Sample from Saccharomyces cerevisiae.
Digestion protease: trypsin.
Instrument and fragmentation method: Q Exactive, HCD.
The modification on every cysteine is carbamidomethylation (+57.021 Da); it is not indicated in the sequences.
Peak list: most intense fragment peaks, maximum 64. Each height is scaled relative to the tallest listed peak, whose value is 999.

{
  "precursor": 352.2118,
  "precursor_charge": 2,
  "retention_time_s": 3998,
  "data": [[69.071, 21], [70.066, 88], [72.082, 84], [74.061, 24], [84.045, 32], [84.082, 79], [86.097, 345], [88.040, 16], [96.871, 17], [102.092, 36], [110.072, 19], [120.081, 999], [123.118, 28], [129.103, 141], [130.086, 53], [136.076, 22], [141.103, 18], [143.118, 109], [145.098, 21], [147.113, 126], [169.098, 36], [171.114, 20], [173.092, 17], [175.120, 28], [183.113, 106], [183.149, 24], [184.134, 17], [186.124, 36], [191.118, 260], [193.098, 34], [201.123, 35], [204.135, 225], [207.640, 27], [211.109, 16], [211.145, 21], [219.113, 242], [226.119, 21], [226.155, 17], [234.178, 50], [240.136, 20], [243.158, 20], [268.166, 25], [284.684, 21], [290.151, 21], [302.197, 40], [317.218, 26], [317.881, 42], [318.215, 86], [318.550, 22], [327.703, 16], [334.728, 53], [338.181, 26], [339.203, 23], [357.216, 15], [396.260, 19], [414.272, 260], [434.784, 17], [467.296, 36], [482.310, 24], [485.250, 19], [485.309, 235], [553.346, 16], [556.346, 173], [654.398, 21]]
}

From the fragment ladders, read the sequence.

Taking the precursor at m/z 352.2118 with its charge of 2+, we get a neutral mass of 702.409 Da.

The y series is read from the C-terminus and starts from water plus a proton (19.018):
y1 147.113: +128.095 = K
y2 204.135: +57.022 = G
y3 317.218: +113.083 = L/I
y4 414.272: +97.054 = P
y5 485.309: +71.037 = A
y6 556.346: +71.037 = A
Final y -> MH+: 147.07 = F

Take a proton (1.007) as the start and read the b series from the N-terminus:
b2 219.113: +218.106 = possibly A + F (order not shown)
b3 290.151: +71.038 = A

Spectrum assigned to FAAPLGK (calc. 702.406 Da). The steps do not tell L from I, so the letters chosen there are not shown by the ladders.

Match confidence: 99%
Fragment matches:
70.066,immonium P
84.082,immonium K-NH3
86.097,immonium L/I
120.081,immonium F
129.103,y1-H2O
130.086,y1-NH3
141.103,int AP-CO
143.118,int LG-CO
147.113,y1
169.098,int AP
171.114,int LG
183.149,int PL-CO
186.124,y2-H2O
191.118,a2
204.135,y2
207.640,y4²⁺
211.145,int PL
219.113,b2
240.136,int AAP
243.158,y5²⁺
268.166,int PLG
290.151,b3
317.218,y3
339.203,int APLG
396.260,y4-H2O
414.272,y4
485.309,y5
556.346,y6